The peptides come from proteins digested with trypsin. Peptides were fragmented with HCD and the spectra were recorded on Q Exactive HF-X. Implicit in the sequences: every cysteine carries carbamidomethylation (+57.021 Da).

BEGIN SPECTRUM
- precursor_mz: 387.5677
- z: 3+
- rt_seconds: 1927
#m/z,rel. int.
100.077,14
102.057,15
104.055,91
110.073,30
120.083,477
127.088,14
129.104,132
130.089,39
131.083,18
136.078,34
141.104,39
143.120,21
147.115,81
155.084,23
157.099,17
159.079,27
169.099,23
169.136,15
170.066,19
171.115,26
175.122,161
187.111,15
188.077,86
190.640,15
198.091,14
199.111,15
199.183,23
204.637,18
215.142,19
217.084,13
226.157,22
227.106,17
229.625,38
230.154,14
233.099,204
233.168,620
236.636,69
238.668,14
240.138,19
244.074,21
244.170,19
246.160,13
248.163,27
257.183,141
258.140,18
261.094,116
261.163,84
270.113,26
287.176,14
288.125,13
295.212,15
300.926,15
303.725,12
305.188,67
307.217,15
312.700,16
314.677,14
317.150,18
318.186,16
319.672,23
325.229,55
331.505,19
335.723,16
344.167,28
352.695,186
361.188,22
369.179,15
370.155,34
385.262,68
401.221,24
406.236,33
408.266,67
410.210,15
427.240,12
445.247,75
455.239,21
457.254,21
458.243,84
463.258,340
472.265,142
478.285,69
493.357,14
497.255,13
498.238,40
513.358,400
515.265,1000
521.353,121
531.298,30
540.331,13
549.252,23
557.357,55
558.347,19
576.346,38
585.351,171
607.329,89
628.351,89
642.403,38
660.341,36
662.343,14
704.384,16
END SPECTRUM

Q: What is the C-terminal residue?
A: Residue: lysine (K).

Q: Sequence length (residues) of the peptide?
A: Residues: 11.

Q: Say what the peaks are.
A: 147.115 [y1 +K] | 248.163 [y2 +T] | 305.188 [y3 +G] | 406.236 [y4 +T] | 463.258 [y5 +G] | 576.346 [y6 +I] | 226.157 [b2 +KP] | 325.229 [b3 +V] | 472.265 [b4 +M[Oxidation]] | 236.636 [b4²⁺] | 585.351 [b5 +L] | 129.104 [y1-H2O] | 130.089 [y1-NH3] | 230.154 [y2-H2O] | 287.176 [y3-H2O] | 445.247 [y5-H2O] | 307.217 [b3-H2O] | 408.266 [b4-CH4SO] | 455.239 [b4-NH3] | 521.353 [b5-CH4SO] | 557.357 [a5] | 104.055 [imm(M)]

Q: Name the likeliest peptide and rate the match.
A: KPVM[Oxidation]LIGTGTK, probability 0.99

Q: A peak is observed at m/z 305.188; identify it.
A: You are looking at y3 at m/z 305.188, which corresponds to the last 3 residues (GTK), charge 1+.

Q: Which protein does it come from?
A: Putative pyruvate oxidase, thiamin-dependent, FAD-binding (BTBSAS_160025, A0A2X0Q197, Brochothrix thermosphacta), residues 205 to 215 (not unique: other genes encoding it, 1).

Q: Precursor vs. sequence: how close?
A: The computed m/z is 387.5618; the error is therefore +15.3 ppm.